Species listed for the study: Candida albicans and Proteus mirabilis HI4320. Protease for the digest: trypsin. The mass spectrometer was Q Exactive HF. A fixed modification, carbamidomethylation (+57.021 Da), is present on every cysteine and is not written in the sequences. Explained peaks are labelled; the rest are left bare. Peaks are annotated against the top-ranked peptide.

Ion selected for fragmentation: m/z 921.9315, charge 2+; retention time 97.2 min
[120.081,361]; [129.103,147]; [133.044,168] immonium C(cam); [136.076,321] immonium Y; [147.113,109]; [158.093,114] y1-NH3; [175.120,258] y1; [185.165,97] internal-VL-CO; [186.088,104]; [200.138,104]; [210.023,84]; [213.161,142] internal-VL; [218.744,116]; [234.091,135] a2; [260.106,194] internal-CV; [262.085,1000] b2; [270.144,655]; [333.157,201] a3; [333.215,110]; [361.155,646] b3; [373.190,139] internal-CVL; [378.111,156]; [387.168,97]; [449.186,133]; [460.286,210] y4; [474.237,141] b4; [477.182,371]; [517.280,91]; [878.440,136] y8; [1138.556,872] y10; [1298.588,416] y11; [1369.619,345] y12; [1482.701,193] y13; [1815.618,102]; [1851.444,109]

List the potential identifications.
TCVLACPYGTMEVVSR [very high, 99%]

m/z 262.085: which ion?
Ion b2 is the peak at m/z 262.085: the first 2 residues (TC), charge 1+.